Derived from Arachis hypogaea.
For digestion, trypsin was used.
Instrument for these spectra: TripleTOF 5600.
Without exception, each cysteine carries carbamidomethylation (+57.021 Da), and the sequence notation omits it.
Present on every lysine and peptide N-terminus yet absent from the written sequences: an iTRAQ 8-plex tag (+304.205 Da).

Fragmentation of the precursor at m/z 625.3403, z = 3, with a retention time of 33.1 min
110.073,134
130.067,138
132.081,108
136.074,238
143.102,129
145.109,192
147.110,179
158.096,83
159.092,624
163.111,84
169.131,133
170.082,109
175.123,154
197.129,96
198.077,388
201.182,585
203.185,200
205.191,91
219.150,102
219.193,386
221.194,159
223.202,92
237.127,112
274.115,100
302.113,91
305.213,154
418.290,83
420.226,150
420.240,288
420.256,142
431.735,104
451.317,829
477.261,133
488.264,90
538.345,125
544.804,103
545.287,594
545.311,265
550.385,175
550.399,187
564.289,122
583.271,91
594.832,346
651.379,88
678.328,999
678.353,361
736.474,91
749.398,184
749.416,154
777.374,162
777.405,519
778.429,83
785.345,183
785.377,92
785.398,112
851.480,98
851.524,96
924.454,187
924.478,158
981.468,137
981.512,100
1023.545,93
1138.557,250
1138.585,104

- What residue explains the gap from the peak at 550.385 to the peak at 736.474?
  Observed 186.089, residue mass 186.079, matched to tryptophan (W).

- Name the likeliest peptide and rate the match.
  DGSNVFVDWVK
ID confidence: confident, 99%
Competing matches: none close

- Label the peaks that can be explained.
  159.09 -> Imm-W | 305.21 -> intact tag | 420.24 -> b1 | 451.32 -> y1 | 477.26 -> b2 | 550.39 -> y2 | 564.29 -> b3 | 678.33 -> b4 | 736.47 -> y3 | 777.41 -> b5 | 851.48 -> y4 | 924.48 -> b6 | 1023.55 -> b7 | 1138.56 -> b8

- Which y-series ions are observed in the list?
  y1, y2, y3 and y4.